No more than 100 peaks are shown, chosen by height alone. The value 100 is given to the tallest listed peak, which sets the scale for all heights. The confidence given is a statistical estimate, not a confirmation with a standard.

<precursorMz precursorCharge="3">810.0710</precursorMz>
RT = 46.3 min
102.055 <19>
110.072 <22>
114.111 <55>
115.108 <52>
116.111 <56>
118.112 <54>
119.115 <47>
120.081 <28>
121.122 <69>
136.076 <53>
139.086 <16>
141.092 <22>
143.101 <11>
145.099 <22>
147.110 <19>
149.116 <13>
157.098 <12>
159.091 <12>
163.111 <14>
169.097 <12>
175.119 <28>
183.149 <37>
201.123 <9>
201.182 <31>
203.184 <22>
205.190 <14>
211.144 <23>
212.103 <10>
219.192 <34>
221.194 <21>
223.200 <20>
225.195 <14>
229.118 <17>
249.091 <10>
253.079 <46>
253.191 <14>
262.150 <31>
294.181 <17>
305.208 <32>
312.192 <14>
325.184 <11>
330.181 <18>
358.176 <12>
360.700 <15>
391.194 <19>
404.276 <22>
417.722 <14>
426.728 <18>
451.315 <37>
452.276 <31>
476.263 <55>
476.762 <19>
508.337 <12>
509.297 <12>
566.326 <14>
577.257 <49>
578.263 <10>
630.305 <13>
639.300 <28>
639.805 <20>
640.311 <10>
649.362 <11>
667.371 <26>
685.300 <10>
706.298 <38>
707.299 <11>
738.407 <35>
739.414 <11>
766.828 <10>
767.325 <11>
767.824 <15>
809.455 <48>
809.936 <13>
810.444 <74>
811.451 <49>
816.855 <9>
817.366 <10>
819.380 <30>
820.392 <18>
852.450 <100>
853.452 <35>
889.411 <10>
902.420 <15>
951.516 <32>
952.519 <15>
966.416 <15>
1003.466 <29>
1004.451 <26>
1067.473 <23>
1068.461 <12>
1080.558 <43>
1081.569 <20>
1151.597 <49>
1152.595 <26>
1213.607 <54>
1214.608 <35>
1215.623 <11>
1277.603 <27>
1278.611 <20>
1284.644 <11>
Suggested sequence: (itraq8)-FGGTANVEAPLTM(ox)IEGEESR (0.99)
Chemical formula: C96[13C]7H166N27[15N]O37S
Error: +0.7 ppm
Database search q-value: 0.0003
Protein: VWFA domain-containing protein (C7M84_015310, A0A423SR26)
Stretches of unproven order: P10-L11, G16-E17
Peak assignments: b6 = 852.45, tag reporter = 121.12, tag reporter = 116.11, tag reporter = 114.11, tag reporter = 118.11, y11-CH4SO = 1213.61, tag reporter = 115.11, y5 = 577.26, b9 = 1151.60, tag reporter = 119.12, b8 = 1080.56, y6 = 706.30, b6 M+1 = 853.45, b5 = 738.41, y11-CH4SO M+1 = 1214.61, b7 = 951.52, y2 = 262.15, b1 = 452.28, y7 = 819.38, y9-CH4SO = 1003.47, y1 = 175.12, y11^2 = 639.30, y11 = 1277.60, b4 = 667.37, b9 M+1 = 1152.60, y9 = 1067.47, b8 M+1 = 1081.57, y11 M+1 = 1278.61, y11^2 M+1 = 639.81, y3 = 391.19, imm(E) = 102.06, internal PLT-H2O = 294.18, b7 M+1 = 952.52, y8 = 966.42, y8-CH4SO = 902.42, internal PLT = 312.19, b3 = 566.33, y11-H2O^2 = 630.31, b2 = 509.30, b4-H2O = 649.36, y12-CH4SO = 1284.64, b5 M+1 = 739.41, y6 M+1 = 707.30, y11^2 M+2 = 640.31, y5 M+1 = 578.26

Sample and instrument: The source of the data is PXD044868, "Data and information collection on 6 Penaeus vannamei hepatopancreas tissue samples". Species of origin: Penaeus vannamei. Recorded for this sample: material: hepatopancreas; treatment: white spot syndrome virus infection; time: 12 h post infection. Digest: trypsin. The peptides were measured on Q Exactive HF.